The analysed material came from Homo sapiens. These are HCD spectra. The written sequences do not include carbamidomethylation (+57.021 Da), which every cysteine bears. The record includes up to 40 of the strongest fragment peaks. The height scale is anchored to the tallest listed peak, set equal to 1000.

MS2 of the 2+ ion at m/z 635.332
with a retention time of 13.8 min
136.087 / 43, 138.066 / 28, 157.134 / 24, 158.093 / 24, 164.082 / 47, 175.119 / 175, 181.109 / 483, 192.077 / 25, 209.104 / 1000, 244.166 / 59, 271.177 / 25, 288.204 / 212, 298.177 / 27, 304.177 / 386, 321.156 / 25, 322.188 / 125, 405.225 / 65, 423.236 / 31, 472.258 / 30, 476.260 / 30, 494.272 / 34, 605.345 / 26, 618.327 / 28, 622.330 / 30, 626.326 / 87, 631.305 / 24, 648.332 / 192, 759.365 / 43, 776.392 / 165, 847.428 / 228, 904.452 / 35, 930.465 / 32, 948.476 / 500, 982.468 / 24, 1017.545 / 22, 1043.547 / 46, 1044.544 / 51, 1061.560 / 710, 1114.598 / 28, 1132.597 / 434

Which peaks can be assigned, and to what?
b2 = 209.104, y10 = 1061.560, y9 = 948.476, a2 = 181.109, y11 = 1132.597, b3-18 = 304.177, y8 = 847.428, y2 = 288.204, y6 = 648.332, y1 = 175.119, y7 = 776.392, b3 = 322.188, precursor-18^2 = 626.326, b4-18 = 405.225, y10-18+i = 1044.544, y10-18 = 1043.547, y7-17 = 759.365, b5 = 494.272, y9-18 = 930.465, b4 = 423.236, b5-18 = 476.260, b6 = 622.330, y2-17 = 271.177, y1-17 = 158.093, y6-17 = 631.305, b10 = 982.468

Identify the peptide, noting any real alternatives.
HALTAQGSSELR (confident)

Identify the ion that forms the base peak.
The identity of the m/z 209.104 peak is b2: the first 2 residues (HA), charge 1+.

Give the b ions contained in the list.
b2, b3, b4, b5, b6 and b10.

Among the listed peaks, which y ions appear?
y1, y2, y6, y7, y8, y9, y10 and y11.